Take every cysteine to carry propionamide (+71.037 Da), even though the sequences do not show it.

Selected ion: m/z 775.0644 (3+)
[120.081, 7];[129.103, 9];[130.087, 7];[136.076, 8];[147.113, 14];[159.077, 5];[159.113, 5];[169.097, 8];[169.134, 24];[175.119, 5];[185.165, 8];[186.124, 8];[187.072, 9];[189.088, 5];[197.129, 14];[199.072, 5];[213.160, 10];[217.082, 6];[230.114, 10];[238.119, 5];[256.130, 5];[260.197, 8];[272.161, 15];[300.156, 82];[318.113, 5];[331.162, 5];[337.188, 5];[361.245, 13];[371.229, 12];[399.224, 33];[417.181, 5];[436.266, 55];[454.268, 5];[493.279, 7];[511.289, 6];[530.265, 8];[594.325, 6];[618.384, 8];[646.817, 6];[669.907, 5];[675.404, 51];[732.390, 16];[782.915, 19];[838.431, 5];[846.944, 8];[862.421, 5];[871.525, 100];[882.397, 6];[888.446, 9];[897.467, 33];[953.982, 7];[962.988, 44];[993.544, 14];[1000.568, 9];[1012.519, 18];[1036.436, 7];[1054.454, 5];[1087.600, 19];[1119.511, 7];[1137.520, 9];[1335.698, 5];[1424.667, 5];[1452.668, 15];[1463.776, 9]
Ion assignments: none
Interpretation: none found
Precursor neutral mass: 2322.171 Da

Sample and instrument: Material from Homo sapiens was analysed. Sample conditions: strain: LX-2; material: cell lysate; treatment: TGF-β1. The enzyme used for digestion was trypsin. Peptides were fragmented with HCD and the spectra were recorded on Q Exactive.